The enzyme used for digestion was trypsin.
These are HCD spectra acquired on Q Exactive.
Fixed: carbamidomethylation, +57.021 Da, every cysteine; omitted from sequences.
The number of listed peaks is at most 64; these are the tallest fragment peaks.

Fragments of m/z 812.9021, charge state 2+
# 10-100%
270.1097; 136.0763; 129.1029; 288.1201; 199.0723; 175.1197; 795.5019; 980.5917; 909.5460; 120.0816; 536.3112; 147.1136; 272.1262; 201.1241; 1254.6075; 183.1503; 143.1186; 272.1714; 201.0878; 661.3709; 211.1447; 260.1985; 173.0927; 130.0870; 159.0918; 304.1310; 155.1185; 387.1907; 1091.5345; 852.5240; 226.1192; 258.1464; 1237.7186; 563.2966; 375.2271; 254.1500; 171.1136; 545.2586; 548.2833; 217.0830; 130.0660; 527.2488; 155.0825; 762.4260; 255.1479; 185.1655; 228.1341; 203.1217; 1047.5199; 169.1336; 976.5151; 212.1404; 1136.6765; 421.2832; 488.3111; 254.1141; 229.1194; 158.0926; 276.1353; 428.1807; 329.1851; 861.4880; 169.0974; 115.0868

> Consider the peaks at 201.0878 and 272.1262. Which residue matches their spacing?
A difference of 71.0384 is observed; it matches alanine (A), residue mass 71.0371.

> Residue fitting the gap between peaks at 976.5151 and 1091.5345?
The difference is 115.0194, which corresponds to aspartate (D), residue mass 115.0269.

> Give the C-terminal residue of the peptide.
R (arginine).

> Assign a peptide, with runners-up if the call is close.
#1 EAAVYDDVTPEFIR (confidence 99%)

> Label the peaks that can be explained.
immonium F at 120.08 | immonium Y at 136.08 | y1-NH3 at 158.09 | a2 at 173.09 | y1 at 175.12 | b2 at 201.09 | b3-H2O at 254.11 | b3 at 272.13 | y5 at 661.37 | y6 at 762.43 | y7 at 861.49 | y8 at 976.52 | y9 at 1091.53 | y10 at 1254.61
Likely also present: DTAVTGVAGGPPLIDIK/2 at m/z 812.46, with y1 at 147.11 | b2 at 217.08 | y2 at 260.20 | b3 at 288.12 | y3 at 375.23 | b4 at 387.19 | y4 at 488.31 | b6 at 545.26 | y7 at 795.50 | y8 at 852.52 | y9 at 909.55 | y12 at 1136.68 | y13 at 1237.72